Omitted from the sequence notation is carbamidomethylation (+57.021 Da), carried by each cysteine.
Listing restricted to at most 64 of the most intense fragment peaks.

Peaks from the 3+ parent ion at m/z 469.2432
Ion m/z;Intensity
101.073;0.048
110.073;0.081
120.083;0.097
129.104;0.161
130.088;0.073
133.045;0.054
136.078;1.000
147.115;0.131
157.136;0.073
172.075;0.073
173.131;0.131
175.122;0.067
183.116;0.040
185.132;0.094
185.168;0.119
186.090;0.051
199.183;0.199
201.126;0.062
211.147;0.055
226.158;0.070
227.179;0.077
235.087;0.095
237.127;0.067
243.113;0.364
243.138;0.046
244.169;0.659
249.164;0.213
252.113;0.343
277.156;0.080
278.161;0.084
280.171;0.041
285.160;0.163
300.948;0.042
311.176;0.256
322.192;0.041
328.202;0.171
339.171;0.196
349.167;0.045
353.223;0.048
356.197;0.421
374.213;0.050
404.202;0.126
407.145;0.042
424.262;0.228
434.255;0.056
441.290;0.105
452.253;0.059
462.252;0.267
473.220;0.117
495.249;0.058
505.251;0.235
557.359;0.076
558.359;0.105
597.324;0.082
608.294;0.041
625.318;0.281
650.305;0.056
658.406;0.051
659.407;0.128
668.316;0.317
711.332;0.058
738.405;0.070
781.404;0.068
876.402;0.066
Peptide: NHPLYLYTCPK
Assignment confidence: 0.99
Mods: only the fixed ones
Calculated mass: 1404.6860 Da
Share of listed intensity explained: 53%
Protein match: DUF2197 domain-containing protein (CNY62_02300, A0A291KDZ4)
Location: 32-42
Species: Brochothrix thermosphacta
Assignments:
imm(H)	110.07
y1-H2O+	129.10
y1-NH3+	130.09
imm(C(cam))	133.05
imm(Y)	136.08
y1+	147.12
internal PL	211.15
y2-H2O+	226.16
b2-NH3+	235.09
y2+	244.17
internal LY-CO	249.16
b2+	252.11
internal LY	277.16
b3+	349.17
internal PLY	374.21
y3+	404.20
a4+	434.26
b4+	462.25
y4+	505.25
a5+	597.32
b5-NH3+	608.29
b5+	625.32
y5-H2O+	650.31
y5+	668.32
b6+	738.41
y6+	781.40

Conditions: Sample details: material: bacterial cells; medium: meat simulation medium; time: exponential growth phase. The digesting enzyme was trypsin. Instrument and fragmentation method: Q Exactive HF-X, HCD.